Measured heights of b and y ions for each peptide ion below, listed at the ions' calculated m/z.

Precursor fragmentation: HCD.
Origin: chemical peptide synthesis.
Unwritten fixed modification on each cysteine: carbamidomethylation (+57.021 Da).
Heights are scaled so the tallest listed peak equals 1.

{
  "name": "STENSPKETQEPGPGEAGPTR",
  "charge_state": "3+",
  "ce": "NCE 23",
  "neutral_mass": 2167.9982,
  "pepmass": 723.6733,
  "mass": [189.087, 318.130, 392.701, 421.212, 430.241, 432.173, 469.738, 501.278, 519.205, 534.259, 551.754, 616.276, 630.321, 664.802, 687.342, 693.313, 713.334, 784.395, 825.908, 841.416, 869.424, 873.395, 926.445, 938.469, 974.443, 990.966, 1067.512, 1102.501, 1231.544, 1385.618],
  "h": [0.03, 0.01, 0.17, 0.03, 0.05, 0.01, 1.00, 0.05, 0.03, 0.04, 0.03, 0.10, 0.02, 0.02, 0.02, 0.03, 0.08, 0.09, 0.06, 0.06, 0.03, 0.01, 0.04, 0.29, 0.02, 0.03, 0.02, 0.05, 0.30, 0.03],
  "annotation": ["b2", "b3", "y8 2+", "y9 2+", "y4", "b4", "y10 2+", "y5", "b5", "y11 2+", "b10 2+", "b11 2+", "y6", "b12 2+", "y7", "b13 2+", "y14 2+", "y8", "y16 2+", "y9", "y17 2+", "b8", "y18 2+", "y10", "b9", "y19 2+", "y11", "b10", "b11", "b13"]
}

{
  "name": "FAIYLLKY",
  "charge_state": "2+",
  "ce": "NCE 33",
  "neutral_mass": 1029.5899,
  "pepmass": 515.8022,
  "mass": [182.081, 219.113, 310.176, 332.197, 406.749, 423.260, 495.260, 536.344, 608.344, 699.408, 812.492, 883.529],
  "h": [0.21, 1.00, 0.84, 0.24, 0.02, 0.38, 0.14, 0.38, 0.07, 0.71, 0.45, 0.26],
  "annotation": ["y1", "b2", "y2", "b3", "y6 2+", "y3", "b4", "y4", "b5", "y5", "y6", "y7"]
}

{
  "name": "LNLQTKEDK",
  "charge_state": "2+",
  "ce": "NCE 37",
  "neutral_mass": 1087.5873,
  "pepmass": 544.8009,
  "mass": [147.113, 228.134, 262.140, 341.218, 374.695, 391.182, 431.237, 488.259, 519.277, 620.325, 748.384, 827.462, 861.468, 942.489, 975.511],
  "h": [0.19, 1.00, 0.30, 0.14, 0.03, 0.18, 0.12, 0.17, 0.21, 0.54, 0.33, 0.04, 0.48, 0.05, 0.22],
  "annotation": ["y1", "b2", "y2", "b3", "y6 2+", "y3", "y7 2+", "y8 2+", "y4", "y5", "y6", "b7", "y7", "b8", "y8"]
}

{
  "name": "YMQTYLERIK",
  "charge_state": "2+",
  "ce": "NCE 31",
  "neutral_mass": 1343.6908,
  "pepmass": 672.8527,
  "mass": [147.113, 260.197, 295.111, 411.248, 416.298, 423.170, 461.771, 524.217, 525.801, 543.258, 545.341, 591.321, 658.425, 687.281, 821.488, 922.536, 1050.594, 1085.508, 1181.635, 1198.593],
  "h": [0.11, 0.06, 0.24, 0.02, 0.17, 0.17, 0.02, 0.07, 0.28, 0.05, 0.23, 0.31, 0.44, 0.02, 0.61, 1.00, 0.76, 0.07, 0.09, 0.03],
  "annotation": ["y1", "y2", "b2", "y6 2+", "y3", "b3", "y7 2+", "b4", "y8 2+", "b8 2+", "y4", "y9 2+", "y5", "b5", "y6", "y7", "y8", "b8", "y9", "b9"]
}